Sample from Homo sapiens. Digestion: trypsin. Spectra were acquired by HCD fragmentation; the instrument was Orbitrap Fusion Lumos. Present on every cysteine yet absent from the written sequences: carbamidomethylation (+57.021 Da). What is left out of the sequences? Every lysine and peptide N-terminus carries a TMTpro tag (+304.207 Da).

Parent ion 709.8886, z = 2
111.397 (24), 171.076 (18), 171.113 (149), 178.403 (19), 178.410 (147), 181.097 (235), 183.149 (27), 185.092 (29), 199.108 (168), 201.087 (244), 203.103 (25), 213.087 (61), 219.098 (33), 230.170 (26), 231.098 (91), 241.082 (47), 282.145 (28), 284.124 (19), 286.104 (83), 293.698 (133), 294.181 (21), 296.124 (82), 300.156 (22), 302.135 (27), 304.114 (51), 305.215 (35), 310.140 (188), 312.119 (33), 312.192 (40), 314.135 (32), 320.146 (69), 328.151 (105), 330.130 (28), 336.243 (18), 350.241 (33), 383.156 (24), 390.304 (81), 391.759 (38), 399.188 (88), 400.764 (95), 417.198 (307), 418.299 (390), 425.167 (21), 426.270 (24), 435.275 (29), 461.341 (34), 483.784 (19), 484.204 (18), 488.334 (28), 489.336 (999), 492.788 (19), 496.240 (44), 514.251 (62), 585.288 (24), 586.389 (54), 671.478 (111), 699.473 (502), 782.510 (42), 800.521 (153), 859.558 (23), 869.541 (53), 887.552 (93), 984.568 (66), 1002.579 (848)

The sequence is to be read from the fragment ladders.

At charge 2+, a precursor m/z of 709.8886 gives a neutral mass of 1417.763 Da.

With water plus a proton (19.018) as the starting point, the y ladder from the C-terminus reads:
y2 219.098: +200.080 = possibly A + E
y3 320.146: +101.048 = T
y4 417.198: +97.052 = P
Mass difference, last y ion to MH+: 1001.57 = a gap that this step does not resolve

The b series is read from the N-terminus and starts from a proton (1.007):
b1 418.299: +417.292 = L/I with the terminal +304.21
b2 489.336: +71.037 = A
b3 586.389: +97.053 = P
b4 699.473: +113.084 = L/I
b5 800.521: +101.048 = T
b6 887.552: +87.031 = S
b7 1002.579: +115.027 = D

So far the sequence reads LAPLTSDPT[200.080], with masses in place of the unread parts. Mass does not tell L from I, so L stands for either.

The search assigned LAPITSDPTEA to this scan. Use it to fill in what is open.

200.080 = EA (calculated 200.080)
Total: 1417.763 Da calculated, 1417.763 Da from the precursor.

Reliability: secure, 99%
Ion assignments: [(171.113, "PT-CO internal"), (181.097, "PT-H2O internal"), (185.092, "DP-CO internal"), (199.108, "PT internal"), (201.087, "y2-H2O"), (203.103, "TE-CO internal"), (213.087, "DP internal"), (219.098, "y2"), (231.098, "TE internal"), (286.104, "TSD-H2O internal"), (294.181, "PIT-H2O internal"), (296.124, "DPT-H2O internal"), (302.135, "y3-H2O"), (304.114, "TSD internal"), (305.215, "cleaved tag"), (310.140, "PTE-H2O internal"), (312.192, "PIT internal"), (314.135, "DPT internal"), (320.146, "y3"), (328.151, "PTE internal"), (390.304, "a1"), (399.188, "y4-H2O"), (417.198, "y4"), (418.299, "b1"), (461.341, "a2"), (489.336, "b2"), (514.251, "PITSD internal"), (586.389, "b3"), (671.478, "a4"), (699.473, "b4"), (782.510, "b5-H2O"), (800.521, "b5"), (859.558, "a6"), (869.541, "b6-H2O"), (887.552, "b6"), (984.568, "b7-H2O"), (1002.579, "b7")]